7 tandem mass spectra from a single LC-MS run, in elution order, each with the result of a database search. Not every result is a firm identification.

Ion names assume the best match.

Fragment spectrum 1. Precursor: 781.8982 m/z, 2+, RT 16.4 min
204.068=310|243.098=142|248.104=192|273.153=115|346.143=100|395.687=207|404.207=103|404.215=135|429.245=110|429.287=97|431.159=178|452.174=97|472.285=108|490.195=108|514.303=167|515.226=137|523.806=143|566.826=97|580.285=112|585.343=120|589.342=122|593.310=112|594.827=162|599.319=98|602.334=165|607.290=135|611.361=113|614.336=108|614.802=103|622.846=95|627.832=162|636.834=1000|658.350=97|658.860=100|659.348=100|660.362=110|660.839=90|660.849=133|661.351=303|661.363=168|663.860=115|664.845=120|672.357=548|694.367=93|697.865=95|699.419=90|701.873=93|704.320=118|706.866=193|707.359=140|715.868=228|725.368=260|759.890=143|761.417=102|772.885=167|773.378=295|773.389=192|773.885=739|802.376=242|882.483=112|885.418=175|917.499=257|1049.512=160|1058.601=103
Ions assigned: b13^2+ at 636.834, b14^2+ at 672.357, parent-17^2+ at 773.378, y15^2+ at 725.368, y10 at 917.499, b8 at 802.376, b15^2+ at 715.868, b15-18^2+ at 706.866, parent-18^2+ iso1 at 773.389, b4 at 431.159, b9-18 at 885.418, y5-18 at 514.303, parent-18^2+ at 772.885, b13-18^2+ at 627.832, b2 at 243.098, b15-17^2+ at 707.359, y4 at 404.215, y14^2+ at 660.849, internal GSK at 273.153, b12^2+ at 580.285, y7 at 660.362, y8 at 761.417, a3 at 346.143, y12^2+ at 566.826
Match: (+42.01)-AEMGSKGVTAGKIASN [99%]

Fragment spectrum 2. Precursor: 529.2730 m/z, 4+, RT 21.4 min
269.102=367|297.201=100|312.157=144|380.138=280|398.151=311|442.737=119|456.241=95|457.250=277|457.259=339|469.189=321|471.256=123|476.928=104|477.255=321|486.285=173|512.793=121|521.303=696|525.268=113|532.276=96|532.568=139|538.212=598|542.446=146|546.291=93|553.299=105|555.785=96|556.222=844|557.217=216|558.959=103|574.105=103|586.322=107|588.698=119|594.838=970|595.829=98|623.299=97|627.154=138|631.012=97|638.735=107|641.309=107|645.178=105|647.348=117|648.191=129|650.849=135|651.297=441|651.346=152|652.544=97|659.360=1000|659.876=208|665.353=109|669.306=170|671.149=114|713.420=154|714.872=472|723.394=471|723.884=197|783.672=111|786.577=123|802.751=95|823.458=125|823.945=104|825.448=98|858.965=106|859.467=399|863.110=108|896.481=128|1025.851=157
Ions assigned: y11^2+ at 659.360, y10^2+ at 594.838, b5 at 556.222, y9^2+ at 521.303, b5-18 at 538.212, y12-17^2+ at 714.872, y12^2+ at 723.394, b6-18 at 651.297, b2 at 269.102, y8^2+ at 457.259, b4 at 469.189, b3 at 398.151, b3-18 at 380.138, b6 at 669.306, y11-17^2+ iso1 at 651.346, y11-17^2+ at 650.849, y8-17 at 896.481, y14^2+ at 823.458, y9-17^2+ at 512.793, y10-17^2+ at 586.322, a6 at 641.309, y15^2+ at 858.965, y7-17 at 825.448
Match: HMEASLQEFKASPRMVPR [99%]

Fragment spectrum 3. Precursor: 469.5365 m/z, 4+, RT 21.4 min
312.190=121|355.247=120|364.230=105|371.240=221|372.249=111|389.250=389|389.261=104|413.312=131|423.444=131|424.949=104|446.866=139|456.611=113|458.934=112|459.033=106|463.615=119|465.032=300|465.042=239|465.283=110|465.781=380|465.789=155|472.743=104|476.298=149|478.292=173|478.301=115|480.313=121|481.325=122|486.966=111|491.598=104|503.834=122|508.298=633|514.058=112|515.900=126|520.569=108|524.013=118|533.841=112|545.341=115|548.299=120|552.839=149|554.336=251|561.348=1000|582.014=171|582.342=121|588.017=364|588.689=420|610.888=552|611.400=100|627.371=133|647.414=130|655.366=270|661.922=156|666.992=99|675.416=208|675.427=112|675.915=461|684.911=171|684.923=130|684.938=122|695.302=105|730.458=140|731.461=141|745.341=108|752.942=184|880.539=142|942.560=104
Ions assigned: y10^2+ at 561.348, b4 at 508.298, y11^2+ at 610.888, y12-17^2+ at 675.915, y3 at 389.250, y15^3+ at 588.017, parent-18^4+ at 465.032, b5 at 655.366, y14^3+ at 554.336, b3 at 371.240, b12^2+ at 675.416, y13^2+ at 752.942, y8^2+ at 476.298, y10-17^2+ at 552.839, a5 at 627.371, y12^3+ at 456.611, parent-17^4+ at 465.283
Match: LTRHFVGLRVLGHTLR [99%]

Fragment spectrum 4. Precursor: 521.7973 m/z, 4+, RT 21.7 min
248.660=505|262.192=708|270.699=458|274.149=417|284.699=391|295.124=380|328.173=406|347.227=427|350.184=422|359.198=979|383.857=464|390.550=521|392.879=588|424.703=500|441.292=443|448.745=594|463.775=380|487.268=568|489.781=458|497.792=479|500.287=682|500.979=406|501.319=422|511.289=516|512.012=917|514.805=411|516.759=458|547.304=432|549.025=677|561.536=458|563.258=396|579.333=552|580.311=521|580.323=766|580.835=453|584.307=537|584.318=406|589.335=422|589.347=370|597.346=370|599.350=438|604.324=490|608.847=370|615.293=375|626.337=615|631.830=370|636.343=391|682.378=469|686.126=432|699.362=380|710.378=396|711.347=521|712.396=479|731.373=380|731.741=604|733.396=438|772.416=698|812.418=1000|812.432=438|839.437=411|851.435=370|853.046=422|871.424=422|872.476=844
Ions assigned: y7 at 872.476, y8^2+ at 487.268, y4 at 579.333, y10^2+ at 580.311, b9-18^2+ at 497.792, y5-17^2+ at 350.184, b5^2+ at 284.699, y5-17 at 699.362
Match: KIRGIVEESVTGVHRLYQ [90%]

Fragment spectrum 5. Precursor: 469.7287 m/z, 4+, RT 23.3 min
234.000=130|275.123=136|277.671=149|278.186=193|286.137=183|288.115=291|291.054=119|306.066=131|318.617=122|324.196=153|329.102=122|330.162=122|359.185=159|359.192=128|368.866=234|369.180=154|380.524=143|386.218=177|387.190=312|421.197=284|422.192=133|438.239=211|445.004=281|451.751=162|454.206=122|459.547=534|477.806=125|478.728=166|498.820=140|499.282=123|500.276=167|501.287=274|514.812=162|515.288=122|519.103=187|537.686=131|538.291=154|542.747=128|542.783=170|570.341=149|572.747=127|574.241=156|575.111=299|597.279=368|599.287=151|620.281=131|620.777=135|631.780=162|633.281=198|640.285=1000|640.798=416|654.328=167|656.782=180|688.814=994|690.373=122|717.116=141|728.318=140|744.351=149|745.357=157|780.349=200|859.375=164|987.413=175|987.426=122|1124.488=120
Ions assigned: y10^2+ at 640.285, y11^2+ at 688.814, y11^3+ at 459.547, b4 at 387.190, y3 at 421.197, y6 at 780.349, y5 at 633.281, b5 at 500.276, y10-17^2+ at 631.780, y12^2+ at 745.357, b4-18 at 369.180, internal PPMRDF at 744.351, a4 at 359.192
Match: TGEVIPPMRDFPDQHH [90%]

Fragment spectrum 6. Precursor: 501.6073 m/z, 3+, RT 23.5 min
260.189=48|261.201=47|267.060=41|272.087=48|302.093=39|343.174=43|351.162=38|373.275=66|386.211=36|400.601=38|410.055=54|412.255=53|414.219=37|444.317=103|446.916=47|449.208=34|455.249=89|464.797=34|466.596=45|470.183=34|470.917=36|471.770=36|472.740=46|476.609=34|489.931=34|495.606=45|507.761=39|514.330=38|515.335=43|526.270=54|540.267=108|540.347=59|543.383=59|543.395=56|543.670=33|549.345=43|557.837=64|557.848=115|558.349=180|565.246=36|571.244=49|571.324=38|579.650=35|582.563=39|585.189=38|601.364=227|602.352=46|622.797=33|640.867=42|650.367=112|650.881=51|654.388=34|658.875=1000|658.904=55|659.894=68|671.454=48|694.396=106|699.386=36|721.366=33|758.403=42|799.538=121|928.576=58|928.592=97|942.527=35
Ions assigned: y12^2+ at 658.875, y11^2+ at 601.364, y7 at 799.538, y10^2+ at 557.848, y12-17^2+ at 650.367, y13^2+ at 694.396, y4 at 444.317, y3 at 373.275, y5 at 543.383, y8 at 928.576, internal QVAL at 412.255, y6 at 671.454, parent-18^3+ at 495.606, b3 at 302.093, y9^2+ at 514.330, y8^2+ at 464.797
Match: DADSSVEKQVALLK [99%]

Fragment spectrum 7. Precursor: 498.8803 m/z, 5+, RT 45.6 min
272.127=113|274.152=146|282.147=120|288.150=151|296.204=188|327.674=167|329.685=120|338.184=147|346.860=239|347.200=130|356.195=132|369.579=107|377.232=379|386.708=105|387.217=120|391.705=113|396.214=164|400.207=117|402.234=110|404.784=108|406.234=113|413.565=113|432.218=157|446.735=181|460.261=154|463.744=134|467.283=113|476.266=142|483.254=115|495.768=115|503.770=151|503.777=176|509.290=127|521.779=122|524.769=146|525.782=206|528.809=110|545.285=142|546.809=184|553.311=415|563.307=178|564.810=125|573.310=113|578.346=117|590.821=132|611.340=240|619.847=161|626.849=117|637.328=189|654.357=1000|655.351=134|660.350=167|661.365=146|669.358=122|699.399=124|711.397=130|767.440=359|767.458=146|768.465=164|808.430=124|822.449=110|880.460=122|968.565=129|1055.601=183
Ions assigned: y5 at 654.357, y4 at 553.311, y6 at 767.440, y5-17 at 637.328, b13-18^2+ at 660.350, b8^2+ at 396.214, b9^2+ at 460.261, y2 at 338.184, b5 at 476.266, b6-18 at 545.285, b10^3+ at 356.195, b13^2+ at 669.358, b6^2+ at 282.147, b7-18^2+ at 329.685, b4-18 at 387.217
Match: PAVHASLDKFLASVSTVLTSKYR [45%]; alternatively PAVHASLDKFIASVSTVLTSKYR [45%]

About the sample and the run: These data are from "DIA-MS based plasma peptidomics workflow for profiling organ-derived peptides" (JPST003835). The sample under study is from Mus musculus. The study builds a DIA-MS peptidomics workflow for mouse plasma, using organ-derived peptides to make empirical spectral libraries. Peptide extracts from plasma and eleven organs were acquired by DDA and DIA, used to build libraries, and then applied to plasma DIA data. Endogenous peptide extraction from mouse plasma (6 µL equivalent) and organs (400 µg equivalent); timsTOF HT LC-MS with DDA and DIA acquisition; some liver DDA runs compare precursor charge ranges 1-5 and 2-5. Sample conditions: material: cerebellum; extract: endogenous peptide extract. These are peptides measured without any protease digest. Mass spectrometer: timsTOF HT.